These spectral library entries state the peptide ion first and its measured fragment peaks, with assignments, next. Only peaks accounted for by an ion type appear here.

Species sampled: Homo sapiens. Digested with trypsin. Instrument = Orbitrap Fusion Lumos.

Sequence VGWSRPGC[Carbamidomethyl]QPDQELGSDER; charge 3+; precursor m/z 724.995
159.0913 34 imm W
304.1616 100 y2
563.2418 97 y5
573.2603 37 y10 2+
586.3110 50 b5
676.3273 70 y6
805.3638 44 y7
915.9080 54 y16 2+
1008.9440 43 y17 2+
1037.4606 90 y18 2+
1145.5081 59 y10
Match confidence: near certain

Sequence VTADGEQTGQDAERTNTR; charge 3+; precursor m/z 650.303
145.0975 6 TA-CO internal
173.0917 5 TA internal
173.1288 26 a2
175.1191 3 y1
183.1131 18 b2-H2O
187.0712 4 AD internal
201.1239 20 b2
244.0931 2 QD internal
254.1499 7 b3-H2O
272.1613 2 b3
288.1190 6 TAD internal
302.0983 2 DGE internal
315.1293 2 GEQ internal
387.1870 4 b4
424.2227 8 y7 2+
491.2574 2 y4
574.2783 17 y10 2+
615.7942 2 y11-H2O 2+
617.2839 3 y17 3+
624.8015 25 y11 2+
647.3605 2 y5
679.8268 4 y12-H2O 2+
680.3179 16 y12-NH3 2+
688.8311 35 y12 2+
753.3503 10 y13 2+
772.8605 3 y14-H2O 2+
773.3539 4 y14-NH3 2+
781.8631 86 y14 2+
830.3737 5 y15-H2O 2+
830.8660 6 y15-NH3 2+
839.3770 72 y15 2+
847.4420 5 y7
865.8911 7 y16-H2O 2+
866.3896 9 y16-NH3 2+
874.8956 100 y16 2+
916.4151 9 y17-H2O 2+
925.4190 39 y17 2+
945.4434 2 y8-NH3
1130.5238 2 y10-NH3
Match confidence: near certain

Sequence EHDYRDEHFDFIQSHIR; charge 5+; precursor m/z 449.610
101.0712 7 imm Q
110.0715 55 imm H
120.0810 100 imm F
136.0760 13 imm Y
175.1192 29 y1
213.1349 17 y3 2+
225.0991 7 SH internal
235.1079 32 FD-CO internal
249.0985 44 b2-H2O
253.0934 12 HD internal
256.6511 7 y4 2+
263.1028 28 FD internal
267.1088 18 b2
288.2032 38 y2
311.6751 11 y5-H2O 2+
312.1652 11 y5-NH3 2+
351.1538 11 b5 2+
364.1255 36 b3-H2O
377.2227 13 y6 2+
382.1356 15 b3
399.6622 22 b6-H2O 2+
425.2624 32 y3
446.0087 23 precursor-H2O 5+
446.2094 31 precursor-NH3 5+
446.4096 29 precursor-NH3 5+ iso1
464.1832 18 b7-H2O 2+
508.2688 11 y8 2+
512.2946 67 y4
532.7133 20 b8-H2O 2+
550.2250 7 DYRD internal
564.2425 10 YRDE internal
622.3430 8 y5-H2O
623.3268 23 y5-NH3
640.3536 68 y5
663.7617 41 b10-H2O 2+
672.7648 10 b10 2+
701.3008 8 b5
737.2954 11 b11-H2O 2+
746.3008 5 b11 2+
753.4384 18 y6
798.3191 10 b6-H2O
816.3265 7 b6
927.3597 18 b7-H2O
Match confidence: near certain

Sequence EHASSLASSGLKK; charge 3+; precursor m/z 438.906
110.0716 17 imm H
129.1026 96 y1-H2O
147.1131 21 y1
159.0763 12 AS internal
239.1142 35 a2
249.0986 31 b2-H2O
266.6770 17 y5 2+
267.1092 50 b2
275.2077 32 y2
310.1930 18 y6 2+
320.1350 17 b3-H2O
338.1458 31 b3
407.1678 16 b4-H2O
433.2344 53 precursor-NH3 3+
433.5685 55 precursor-NH3 3+ iso1
445.3141 40 y4
494.1995 57 b5-H2O
512.2106 37 b5
532.3463 56 y5
584.8059 21 b12 2+
607.2845 39 b6-H2O
619.3789 100 y6
625.2953 33 b6
690.4162 53 y7
696.3356 18 b7
Match confidence: near certain

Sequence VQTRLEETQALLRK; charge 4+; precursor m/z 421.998
101.0712 15 imm Q
102.0551 9 imm E
211.1079 10 b2-NH3
228.1345 11 b2
230.1140 8 QT internal
265.1947 10 y4 2+
286.1876 7 y2-NH3
300.7131 11 y5 2+
303.2137 11 y2
356.2300 14 y6-NH3 2+
386.2136 5 QTR internal
399.2711 9 y3-NH3
415.2655 6 y7 2+
416.2982 58 y3
486.6191 9 y12 3+
500.2829 18 TRLE internal
512.3546 6 y4-NH3
529.3824 67 y4
583.3967 5 y5-NH3
600.4210 100 y5
711.4520 26 y6-NH3
728.4787 26 y6
829.5261 6 y7
856.4528 7 b7
Match confidence: near certain